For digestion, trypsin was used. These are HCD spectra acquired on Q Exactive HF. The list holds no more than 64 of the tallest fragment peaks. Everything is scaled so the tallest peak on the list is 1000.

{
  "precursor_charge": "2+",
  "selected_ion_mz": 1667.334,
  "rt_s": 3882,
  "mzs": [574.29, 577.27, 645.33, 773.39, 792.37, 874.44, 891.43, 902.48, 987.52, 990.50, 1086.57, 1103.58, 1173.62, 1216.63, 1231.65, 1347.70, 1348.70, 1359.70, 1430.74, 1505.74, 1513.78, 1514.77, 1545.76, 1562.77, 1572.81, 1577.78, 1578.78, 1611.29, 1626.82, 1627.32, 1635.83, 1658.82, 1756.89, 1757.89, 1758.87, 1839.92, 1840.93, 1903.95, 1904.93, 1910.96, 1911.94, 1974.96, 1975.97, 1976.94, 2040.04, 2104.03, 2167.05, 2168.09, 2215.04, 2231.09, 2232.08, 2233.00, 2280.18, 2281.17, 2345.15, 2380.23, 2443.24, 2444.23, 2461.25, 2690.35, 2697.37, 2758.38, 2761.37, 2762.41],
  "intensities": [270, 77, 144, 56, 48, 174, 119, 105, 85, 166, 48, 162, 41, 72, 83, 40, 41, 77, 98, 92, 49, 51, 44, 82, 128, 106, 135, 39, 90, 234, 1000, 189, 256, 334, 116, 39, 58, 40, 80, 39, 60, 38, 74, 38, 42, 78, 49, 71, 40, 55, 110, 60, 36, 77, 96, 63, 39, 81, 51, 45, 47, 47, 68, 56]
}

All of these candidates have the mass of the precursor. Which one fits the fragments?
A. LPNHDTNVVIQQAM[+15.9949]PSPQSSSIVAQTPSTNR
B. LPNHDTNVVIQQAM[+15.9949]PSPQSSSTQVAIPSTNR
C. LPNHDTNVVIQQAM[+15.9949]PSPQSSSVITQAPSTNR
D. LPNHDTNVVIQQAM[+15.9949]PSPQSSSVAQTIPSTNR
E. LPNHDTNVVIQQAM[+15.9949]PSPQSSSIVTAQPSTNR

C

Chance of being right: 99%
Fragment assignments:
ion	m/z
y5	574.29
y6	645.33
y7	773.39
y8	874.44
y9	987.52
y10	1086.57
y11	1173.62
y13	1347.70
y15	1572.81
y17	1756.89
y18	1903.95
y19	1974.96
y21	2231.09
y23	2443.24
b5	577.27
b7	792.37
b8	891.43
b9	990.50
b10	1103.58
b11	1231.65
b12	1359.70
b13	1430.74
b14	1577.78
y18-CH4SO	1839.92
y19-CH4SO	1910.96
b14-CH4SO	1513.78
b17-H2O	1840.93
p-NH3 2+	1658.82
y13 isotope	1348.70
b14 isotope	1578.78
y17 isotope	1757.89
y19 isotope	1975.97
y21 isotope	2232.08
y23 isotope	2444.23